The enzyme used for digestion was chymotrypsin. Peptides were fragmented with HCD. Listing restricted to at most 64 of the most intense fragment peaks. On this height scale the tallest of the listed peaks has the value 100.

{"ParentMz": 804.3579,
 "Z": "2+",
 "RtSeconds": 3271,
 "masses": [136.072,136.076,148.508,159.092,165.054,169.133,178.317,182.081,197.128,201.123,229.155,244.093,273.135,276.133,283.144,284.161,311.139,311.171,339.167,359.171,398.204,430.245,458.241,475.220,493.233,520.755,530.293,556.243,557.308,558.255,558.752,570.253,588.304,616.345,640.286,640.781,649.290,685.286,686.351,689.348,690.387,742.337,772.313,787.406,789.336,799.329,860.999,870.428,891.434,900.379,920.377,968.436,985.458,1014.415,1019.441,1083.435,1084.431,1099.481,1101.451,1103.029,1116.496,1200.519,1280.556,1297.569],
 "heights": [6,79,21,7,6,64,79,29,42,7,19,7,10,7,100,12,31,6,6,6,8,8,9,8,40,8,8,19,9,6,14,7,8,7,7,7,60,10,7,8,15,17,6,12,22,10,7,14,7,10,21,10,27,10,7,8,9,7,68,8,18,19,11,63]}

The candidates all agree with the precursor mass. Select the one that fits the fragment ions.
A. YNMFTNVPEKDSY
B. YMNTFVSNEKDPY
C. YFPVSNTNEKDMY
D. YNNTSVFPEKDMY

Answer: C
How many b and y ions does each candidate match? 1 for A, 1 for B, 11 for C and 4 for D.

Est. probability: 99%
Fragment annotation: 136.076 (immonium Y), 169.133 (internal PV-CO), 182.081 (y1), 197.128 (internal PV), 244.093 (internal NE), 283.144 (a2), 284.161 (internal PVS), 311.139 (b2), 398.204 (internal PVSN), 556.243 (y4), 640.286 (y11-H2O(2+)), 640.781 (y11-NH3(2+)), 649.290 (y11(2+)), 685.286 (y5), 799.329 (y6), 900.379 (y7), 1014.415 (y8), 1083.435 (y9-H2O), 1084.431 (y9-NH3), 1101.451 (y9), 1200.519 (y10), 1280.556 (y11-NH3), 1297.569 (y11)